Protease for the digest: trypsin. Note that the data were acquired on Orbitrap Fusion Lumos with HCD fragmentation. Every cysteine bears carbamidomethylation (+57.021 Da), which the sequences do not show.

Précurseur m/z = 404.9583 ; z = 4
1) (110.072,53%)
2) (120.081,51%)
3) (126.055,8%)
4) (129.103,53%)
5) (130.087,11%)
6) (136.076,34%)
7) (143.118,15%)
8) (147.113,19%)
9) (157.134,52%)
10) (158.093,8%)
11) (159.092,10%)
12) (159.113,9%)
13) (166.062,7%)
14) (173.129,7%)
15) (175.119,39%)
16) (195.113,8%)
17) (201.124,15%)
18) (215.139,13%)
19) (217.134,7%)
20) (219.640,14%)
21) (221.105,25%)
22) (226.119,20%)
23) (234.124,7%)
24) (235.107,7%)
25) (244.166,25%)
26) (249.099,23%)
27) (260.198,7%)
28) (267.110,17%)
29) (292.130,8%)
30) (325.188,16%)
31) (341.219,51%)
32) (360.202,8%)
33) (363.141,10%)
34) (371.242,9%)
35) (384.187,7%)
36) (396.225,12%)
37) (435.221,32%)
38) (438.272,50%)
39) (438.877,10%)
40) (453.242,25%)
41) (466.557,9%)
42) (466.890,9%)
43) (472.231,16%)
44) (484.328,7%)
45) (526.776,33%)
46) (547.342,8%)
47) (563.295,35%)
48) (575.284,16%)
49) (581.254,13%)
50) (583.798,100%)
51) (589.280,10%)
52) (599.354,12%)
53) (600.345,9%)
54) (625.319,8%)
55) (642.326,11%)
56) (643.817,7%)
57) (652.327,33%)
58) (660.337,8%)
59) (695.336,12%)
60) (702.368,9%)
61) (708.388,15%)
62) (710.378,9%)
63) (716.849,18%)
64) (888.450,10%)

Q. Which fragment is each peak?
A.
- 110.072: imm(H)
- 120.081: imm(F)
- 136.076: imm(Y)
- 157.134: a(2)
- 158.093: y(1)-NH3
- 159.092: imm(W)
- 175.119: y(1)
- 226.119: b(4)²⁺
- 249.099: EH-H2O internal
- 267.110: EH internal
- 292.130: QY internal
- 360.202: y(5)²⁺
- 435.221: y(9)³⁺
- 453.242: y(6)²⁺
- 526.776: y(7)²⁺
- 563.295: y(4)
- 575.284: y(8)-NH3²⁺
- 583.798: y(8)²⁺
- 643.817: y(9)-NH3²⁺
- 652.327: y(9)²⁺
- 702.368: y(5)-NH3
- 716.849: y(10)²⁺
- 888.450: y(6)-NH3

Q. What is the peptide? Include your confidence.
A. AIEHNFWRPQYR
Match confidence: 0.99
Not ruled out: -

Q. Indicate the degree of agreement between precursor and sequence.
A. Using the theoretical m/z of 404.9575, one obtains an error of +2.0 ppm.

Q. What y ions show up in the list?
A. y1, y4, y5, y6, y7, y8, y9 and y10.

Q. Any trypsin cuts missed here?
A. Zero missed sites.

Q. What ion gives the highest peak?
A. The m/z 583.798 peak is y(8)²⁺, meaning the last 8 residues (NFWRPQYR), charge 2+.